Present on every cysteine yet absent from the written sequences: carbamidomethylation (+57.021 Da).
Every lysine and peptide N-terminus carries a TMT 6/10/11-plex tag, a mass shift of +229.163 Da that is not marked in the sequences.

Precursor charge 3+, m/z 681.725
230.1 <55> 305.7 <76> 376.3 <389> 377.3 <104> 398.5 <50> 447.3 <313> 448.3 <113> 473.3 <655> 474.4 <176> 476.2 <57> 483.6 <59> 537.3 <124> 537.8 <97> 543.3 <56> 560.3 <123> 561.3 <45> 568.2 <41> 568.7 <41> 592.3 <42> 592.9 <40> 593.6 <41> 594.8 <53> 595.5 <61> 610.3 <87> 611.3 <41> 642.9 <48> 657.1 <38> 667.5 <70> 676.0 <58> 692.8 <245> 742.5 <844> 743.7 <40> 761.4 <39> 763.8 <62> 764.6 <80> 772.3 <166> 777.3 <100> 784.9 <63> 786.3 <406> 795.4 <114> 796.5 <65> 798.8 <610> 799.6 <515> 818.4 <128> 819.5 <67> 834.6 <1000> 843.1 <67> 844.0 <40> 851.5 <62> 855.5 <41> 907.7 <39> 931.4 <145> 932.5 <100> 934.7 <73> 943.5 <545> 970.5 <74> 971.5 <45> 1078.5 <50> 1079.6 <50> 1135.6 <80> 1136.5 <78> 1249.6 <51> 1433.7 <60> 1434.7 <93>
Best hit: MDTLAGIFGIGQHPK - 99%
Modifications: only the fixed ones
Backbone bonds with an ion: 10 of 14
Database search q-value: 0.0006
Protein match: Glycine--tRNA ligase beta subunit (glyS, P67031)
Protein's organism: Escherichia coli
Observed mass: 2042.153 Da
Matched peaks: 305.7 is y3++ | 376.3 is y1 | 377.3 is y1 M+1 | 473.3 is y2 | 474.4 is y2 M+1 | 476.2 is b2 | 568.2 is b9++ | 592.3 is y3-H2O | 610.3 is y3 | 611.3 is y3 M+1 | 761.4 is b5 | 786.3 is b13++ | 795.4 is y5 | 796.5 is y5 M+1 | 818.4 is b6 | 819.5 is b6 M+1 | 834.6 is b14++ | 931.4 is b7 | 932.5 is b7 M+1 | 1078.5 is b8 | 1135.6 is b9 | 1433.7 is b12

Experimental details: Species: Escherichia coli. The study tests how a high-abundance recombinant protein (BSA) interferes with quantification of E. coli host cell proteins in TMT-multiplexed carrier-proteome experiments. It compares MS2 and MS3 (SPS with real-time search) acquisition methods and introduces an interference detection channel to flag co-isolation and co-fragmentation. Conditions of this sample: strain: DH5-alpha; material: cell lysate digest; medium: LB broth. The digest was prepared with trypsin. MS2 spectra: CID, acquired on Orbitrap Fusion. Low-resolution MS/MS; allow 0.5 m/z on fragment masses.